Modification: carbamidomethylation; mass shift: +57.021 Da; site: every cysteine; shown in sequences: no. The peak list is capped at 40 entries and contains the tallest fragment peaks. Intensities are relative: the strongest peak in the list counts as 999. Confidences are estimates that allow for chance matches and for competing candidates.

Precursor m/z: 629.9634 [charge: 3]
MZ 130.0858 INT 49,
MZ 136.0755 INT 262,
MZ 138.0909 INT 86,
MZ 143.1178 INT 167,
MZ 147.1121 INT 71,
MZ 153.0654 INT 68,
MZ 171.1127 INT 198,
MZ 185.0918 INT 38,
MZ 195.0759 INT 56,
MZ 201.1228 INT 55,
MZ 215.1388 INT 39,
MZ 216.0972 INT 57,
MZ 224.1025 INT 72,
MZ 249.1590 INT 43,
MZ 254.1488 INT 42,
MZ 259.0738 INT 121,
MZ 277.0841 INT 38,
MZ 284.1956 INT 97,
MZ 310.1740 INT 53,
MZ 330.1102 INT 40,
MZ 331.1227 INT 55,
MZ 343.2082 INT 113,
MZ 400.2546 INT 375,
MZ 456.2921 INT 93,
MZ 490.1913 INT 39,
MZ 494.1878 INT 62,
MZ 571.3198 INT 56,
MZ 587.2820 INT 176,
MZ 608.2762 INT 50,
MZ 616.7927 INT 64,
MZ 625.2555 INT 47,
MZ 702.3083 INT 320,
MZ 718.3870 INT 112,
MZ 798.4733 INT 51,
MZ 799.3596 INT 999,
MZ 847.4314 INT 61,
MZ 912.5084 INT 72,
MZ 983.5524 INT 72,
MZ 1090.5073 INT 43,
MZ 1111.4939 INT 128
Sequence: AVLYSQDPGSAPN(+0.98)GGYYK
Confidence: 0.90
Lower-ranked matches: none
Modified residues: deamidation on N13
Elemental formula: C85H122N20O29
Matched intensity: 59%
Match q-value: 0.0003
Order not fixed by the main ion series: A1-V2, Y4-D7, P8-A11, G14-Y16
Fragment assignments: 130.0858 = y1-17; 136.0755 = immonium Y; 143.1178 = a2; 147.1121 = y1; 171.1127 = b2; 216.0972 = internal SQ; 284.1956 = b3; 310.1740 = y2; 331.1227 = internal SQD; 490.1913 = internal PN(+0.98)GGY; 494.1878 = internal YSQD; 587.2820 = y5; 702.3083 = y6; 799.3596 = y7; 1111.4939 = y11

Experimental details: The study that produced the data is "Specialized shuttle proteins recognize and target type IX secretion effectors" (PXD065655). The sample comes from Flavobacterium johnsoniae. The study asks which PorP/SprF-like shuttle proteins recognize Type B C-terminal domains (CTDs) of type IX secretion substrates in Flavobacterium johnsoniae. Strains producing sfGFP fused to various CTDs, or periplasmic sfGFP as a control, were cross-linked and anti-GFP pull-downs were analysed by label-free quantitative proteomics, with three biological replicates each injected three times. Recorded for this sample: strain: CJ1827 (streptomycin-resistant derivative of ATCC 17061); material: cell lysate; medium: Casitone Yeast Extract (CYE); extract: anti-GFP co-immunoprecipitation after DSSO cross-linking. Peptides were produced with trypsin as the protease. Instrument = Q Exactive Plus. Multiply charged fragments may be listed at their singly charged m/z, since the data were charge-deconvoluted.